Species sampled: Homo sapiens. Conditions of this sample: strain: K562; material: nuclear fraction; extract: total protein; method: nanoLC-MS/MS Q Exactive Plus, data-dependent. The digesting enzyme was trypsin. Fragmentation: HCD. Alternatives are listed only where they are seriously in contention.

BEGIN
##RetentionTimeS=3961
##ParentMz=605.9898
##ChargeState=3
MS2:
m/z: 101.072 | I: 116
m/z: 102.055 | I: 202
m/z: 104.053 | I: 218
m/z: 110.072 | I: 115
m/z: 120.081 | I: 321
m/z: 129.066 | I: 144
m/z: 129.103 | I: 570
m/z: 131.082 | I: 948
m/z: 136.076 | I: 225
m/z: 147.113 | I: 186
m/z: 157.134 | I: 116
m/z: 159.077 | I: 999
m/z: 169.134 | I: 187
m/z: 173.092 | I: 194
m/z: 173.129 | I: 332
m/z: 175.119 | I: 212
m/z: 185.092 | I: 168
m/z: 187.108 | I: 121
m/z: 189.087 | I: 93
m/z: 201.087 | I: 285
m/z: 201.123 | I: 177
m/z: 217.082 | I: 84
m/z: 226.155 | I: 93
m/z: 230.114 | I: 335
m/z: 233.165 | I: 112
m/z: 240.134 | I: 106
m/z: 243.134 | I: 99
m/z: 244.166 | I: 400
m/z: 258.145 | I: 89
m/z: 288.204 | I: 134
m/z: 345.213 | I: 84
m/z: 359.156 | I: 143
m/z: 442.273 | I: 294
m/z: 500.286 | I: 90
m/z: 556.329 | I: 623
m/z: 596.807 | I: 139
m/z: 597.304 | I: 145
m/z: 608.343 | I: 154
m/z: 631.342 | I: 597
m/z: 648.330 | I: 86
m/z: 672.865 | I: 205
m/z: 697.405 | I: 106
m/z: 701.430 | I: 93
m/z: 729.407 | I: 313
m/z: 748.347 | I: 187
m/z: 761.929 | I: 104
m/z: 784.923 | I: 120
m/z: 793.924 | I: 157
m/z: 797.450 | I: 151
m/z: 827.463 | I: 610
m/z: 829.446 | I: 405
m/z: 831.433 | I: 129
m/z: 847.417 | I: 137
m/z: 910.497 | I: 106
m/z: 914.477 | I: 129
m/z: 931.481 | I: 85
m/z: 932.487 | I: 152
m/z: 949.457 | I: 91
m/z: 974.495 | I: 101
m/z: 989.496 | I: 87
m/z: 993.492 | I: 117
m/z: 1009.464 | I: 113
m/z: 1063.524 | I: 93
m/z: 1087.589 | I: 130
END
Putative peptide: SAAELEKLM[+15.9949]PVSAQTPK [high]
PTMs: oxidation on M9
Calculated monoisotopic mass: 1814.9448 Da
Explained intensity: 62%
Backbone bonds with an ion: 12 of 16
Protein: M-phase phosphoprotein 8 (MPHOSPH8, Q99549)
Taxon: Homo sapiens
Observed mass: 1814.948 Da
Assignments: 101.072 = Q immonium | 102.055 = E immonium | 104.053 = M immonium | 129.103 = y(1)-H2O | 131.082 = a(2) | 147.113 = y(1) | 159.077 = b(2) | 173.092 = internal-AE-CO | 187.108 = internal-VS | 201.087 = internal-AE | 226.155 = y(2)-H2O | 230.114 = b(3) | 240.134 = internal-EK-H2O | 243.134 = internal-EL | 244.166 = y(2) | 258.145 = internal-EK | 345.213 = y(3) | 359.156 = b(4) | 608.343 = y(11) 2+ | 631.342 = y(6) | 672.865 = y(12) 2+ | 697.405 = y(13)-CH4SO 2+ | 729.407 = y(13) 2+ | 761.929 = y(14)-CH4SO 2+ | 784.923 = y(14)-H2O 2+ | 793.924 = y(14) 2+ | 797.450 = y(15)-CH4SO 2+ | 827.463 = y(8) | 829.446 = y(15) 2+ | 910.497 = y(9)-CH4SO | 974.495 = y(9) | 989.496 = b(9) | 1087.589 = y(10)